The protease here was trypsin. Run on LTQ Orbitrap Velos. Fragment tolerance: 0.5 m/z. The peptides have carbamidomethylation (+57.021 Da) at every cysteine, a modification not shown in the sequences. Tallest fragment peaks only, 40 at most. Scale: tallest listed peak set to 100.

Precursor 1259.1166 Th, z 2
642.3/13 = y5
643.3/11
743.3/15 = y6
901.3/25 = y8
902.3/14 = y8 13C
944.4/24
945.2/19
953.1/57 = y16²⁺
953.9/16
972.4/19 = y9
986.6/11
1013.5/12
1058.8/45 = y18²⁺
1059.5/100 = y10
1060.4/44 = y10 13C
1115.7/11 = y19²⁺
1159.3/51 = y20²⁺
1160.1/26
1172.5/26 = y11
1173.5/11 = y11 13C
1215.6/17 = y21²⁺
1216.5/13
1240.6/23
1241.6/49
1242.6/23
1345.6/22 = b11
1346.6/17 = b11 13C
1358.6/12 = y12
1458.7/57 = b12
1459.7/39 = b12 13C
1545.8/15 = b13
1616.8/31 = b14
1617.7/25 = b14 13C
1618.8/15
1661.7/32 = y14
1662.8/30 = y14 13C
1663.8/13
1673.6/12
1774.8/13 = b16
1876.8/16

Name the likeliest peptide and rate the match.
SISIPDQDRFWLSAGTTYAFNK (0.99)

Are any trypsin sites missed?
Missed sites: 1, after R9.

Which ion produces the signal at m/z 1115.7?
m/z 1115.7 is assigned as y19²⁺, that is, the last 19 residues (IPDQDRFWLSAGTTYAFNK), charge 2+.

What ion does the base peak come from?
m/z 1059.5 represents y10, namely the last 10 residues (SAGTTYAFNK), charge 1+.

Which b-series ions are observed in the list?
b11, b12, b13, b14 and b16.